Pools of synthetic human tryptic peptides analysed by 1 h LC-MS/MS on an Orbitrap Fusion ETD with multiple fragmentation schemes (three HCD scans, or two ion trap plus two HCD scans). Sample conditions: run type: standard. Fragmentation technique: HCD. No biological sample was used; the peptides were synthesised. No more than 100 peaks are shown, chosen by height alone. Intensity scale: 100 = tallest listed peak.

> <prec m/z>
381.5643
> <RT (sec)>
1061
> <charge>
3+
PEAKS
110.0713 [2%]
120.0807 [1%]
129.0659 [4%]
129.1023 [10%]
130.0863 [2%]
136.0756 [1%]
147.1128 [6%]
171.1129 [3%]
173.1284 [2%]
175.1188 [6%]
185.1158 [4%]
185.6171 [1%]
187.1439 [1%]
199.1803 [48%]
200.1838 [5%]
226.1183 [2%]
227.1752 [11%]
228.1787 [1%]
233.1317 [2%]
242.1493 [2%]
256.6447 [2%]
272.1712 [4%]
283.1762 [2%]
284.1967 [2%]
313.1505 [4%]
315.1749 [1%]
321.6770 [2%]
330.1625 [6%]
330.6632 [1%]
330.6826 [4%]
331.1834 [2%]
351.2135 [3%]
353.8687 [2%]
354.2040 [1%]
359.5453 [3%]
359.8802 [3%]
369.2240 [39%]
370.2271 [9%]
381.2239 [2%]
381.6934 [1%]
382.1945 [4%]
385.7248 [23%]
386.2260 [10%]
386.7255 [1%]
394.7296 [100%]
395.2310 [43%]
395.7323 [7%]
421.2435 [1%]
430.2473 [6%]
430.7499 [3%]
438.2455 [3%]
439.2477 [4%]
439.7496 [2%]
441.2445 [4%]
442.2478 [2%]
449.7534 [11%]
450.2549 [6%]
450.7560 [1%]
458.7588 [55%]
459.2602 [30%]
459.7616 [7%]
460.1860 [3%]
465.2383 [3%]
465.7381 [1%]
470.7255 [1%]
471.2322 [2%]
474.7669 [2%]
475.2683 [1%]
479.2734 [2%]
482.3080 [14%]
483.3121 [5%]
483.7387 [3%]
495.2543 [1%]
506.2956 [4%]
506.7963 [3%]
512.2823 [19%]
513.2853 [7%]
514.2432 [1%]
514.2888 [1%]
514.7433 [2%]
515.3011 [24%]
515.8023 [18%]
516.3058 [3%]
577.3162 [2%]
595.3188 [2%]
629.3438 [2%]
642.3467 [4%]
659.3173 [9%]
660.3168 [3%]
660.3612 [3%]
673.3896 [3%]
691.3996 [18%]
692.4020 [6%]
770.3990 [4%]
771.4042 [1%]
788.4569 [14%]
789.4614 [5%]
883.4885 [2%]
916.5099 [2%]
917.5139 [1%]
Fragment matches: 110.0713 imm(H), 129.0659 GA internal, 129.1023 y1-18, 130.0863 y1-17, 147.1128 y1, 171.1129 LG internal, 199.1803 a2, 200.1838 a2 isotope, 226.1183 GAP internal, 227.1752 b2, 228.1787 b2 isotope, 242.1493 LGA internal, 284.1967 b3, 351.2135 PPR internal, 394.7296 y7^2, 395.2310 y7^2 isotope, 395.7323 y7^2 2nd isotope, 430.2473 y8^2, 430.7499 y8^2 isotope, 438.2455 y4, 458.7588 y9^2, 459.2602 y9^2 isotope, 459.7616 y9^2 2nd isotope, 515.3011 y10^2, 515.8023 y10^2 isotope, 516.3058 y10^2 2nd isotope, 577.3162 y5-17, 642.3467 PPRPGH internal, 691.3996 y6, 692.4020 y6 isotope, 788.4569 y7, 789.4614 y7 isotope, 916.5099 y9, 917.5139 y9 isotope
Proposed sequence: LLGAPPRPGHK (prob. 99%)
Matched intensity: 62%
Cleavages seen: 7 of 10
Observed mass: 1141.671 Da